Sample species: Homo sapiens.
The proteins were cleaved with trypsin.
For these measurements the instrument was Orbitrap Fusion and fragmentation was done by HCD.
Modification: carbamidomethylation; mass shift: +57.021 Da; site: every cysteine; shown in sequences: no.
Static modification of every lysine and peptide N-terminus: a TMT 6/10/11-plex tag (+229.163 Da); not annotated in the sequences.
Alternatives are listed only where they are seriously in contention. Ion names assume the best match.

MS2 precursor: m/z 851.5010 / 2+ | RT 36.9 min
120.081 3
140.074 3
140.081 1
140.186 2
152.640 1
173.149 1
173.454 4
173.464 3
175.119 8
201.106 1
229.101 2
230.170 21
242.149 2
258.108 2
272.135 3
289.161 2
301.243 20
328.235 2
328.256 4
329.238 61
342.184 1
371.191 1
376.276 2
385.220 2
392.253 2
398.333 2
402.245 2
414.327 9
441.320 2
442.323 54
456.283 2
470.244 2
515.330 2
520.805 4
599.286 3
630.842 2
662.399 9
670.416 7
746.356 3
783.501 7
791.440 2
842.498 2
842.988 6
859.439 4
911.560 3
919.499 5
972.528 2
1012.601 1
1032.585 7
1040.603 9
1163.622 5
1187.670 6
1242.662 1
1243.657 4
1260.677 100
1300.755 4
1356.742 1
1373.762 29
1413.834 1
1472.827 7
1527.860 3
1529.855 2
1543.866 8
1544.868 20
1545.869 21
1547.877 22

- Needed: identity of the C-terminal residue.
  Arginine, i.e. R.

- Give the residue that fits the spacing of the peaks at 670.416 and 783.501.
  The match is leucine or isoleucine (L/I): gap 113.085, residue mass 113.084.

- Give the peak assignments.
  m/z 1260.677: y10
m/z 329.238: b1
m/z 442.323: b2
m/z 1373.762: y11
m/z 230.170: cleaved tag
m/z 301.243: a1
m/z 1040.603: b7
m/z 662.399: y5
m/z 414.327: a2
m/z 175.119: y1
m/z 670.416: b4
m/z 783.501: b5
m/z 1032.585: y8
m/z 1187.670: b8
m/z 842.988: precursor-17^2
m/z 919.499: y7
m/z 1163.622: y9
m/z 1300.755: b9
m/z 1243.657: y10-17
m/z 911.560: b6
m/z 272.135: y2-17
m/z 599.286: int PMLQE
m/z 746.356: int PMLQEF
m/z 120.081: immonium F
m/z 791.440: y6
m/z 630.842: y10^2
m/z 402.245: y3
m/z 515.330: y4
m/z 470.244: int PMLQ
m/z 258.108: int QE
m/z 385.220: y3-17
m/z 289.161: y2
m/z 229.101: int PM
m/z 842.498: precursor-18^2
m/z 242.149: int LQ
m/z 1413.834: b10
m/z 342.184: int IPM
m/z 1356.742: y11-17
m/z 201.106: int PM-28
m/z 1242.662: y10-18
m/z 371.191: int LQE
m/z 1012.601: a7

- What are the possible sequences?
  VIPMLQEFIINR
Confidence: near certain

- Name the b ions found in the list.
  b1, b2, b4, b5, b6, b7, b8, b9 and b10.

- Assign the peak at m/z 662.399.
  m/z 662.399 is y5: the last 5 residues (FIINR), charge 1+.